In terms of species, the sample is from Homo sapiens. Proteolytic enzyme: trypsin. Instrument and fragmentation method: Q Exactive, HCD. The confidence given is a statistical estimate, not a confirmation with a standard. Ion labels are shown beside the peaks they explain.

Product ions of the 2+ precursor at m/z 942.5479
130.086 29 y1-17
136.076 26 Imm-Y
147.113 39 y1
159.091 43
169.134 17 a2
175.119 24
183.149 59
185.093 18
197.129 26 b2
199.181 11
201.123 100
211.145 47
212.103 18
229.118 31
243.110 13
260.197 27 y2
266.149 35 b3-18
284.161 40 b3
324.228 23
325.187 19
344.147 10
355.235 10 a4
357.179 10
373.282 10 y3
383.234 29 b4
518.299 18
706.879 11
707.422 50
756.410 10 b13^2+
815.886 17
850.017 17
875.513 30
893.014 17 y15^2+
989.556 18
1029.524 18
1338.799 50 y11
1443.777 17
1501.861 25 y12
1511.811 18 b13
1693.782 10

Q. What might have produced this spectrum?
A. VPSVYPLDRLEIELLK
Confidence in the match: confident

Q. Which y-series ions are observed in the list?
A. y1, y2, y3, y11, y12 and y15.

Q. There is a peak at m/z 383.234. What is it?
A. Ion: b4. m/z: 383.234. Corresponds to the first 4 residues (VPSV), charge 1+.

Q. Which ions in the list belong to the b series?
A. b2, b3, b4 and b13.

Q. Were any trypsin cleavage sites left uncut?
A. 1 altogether: after R9.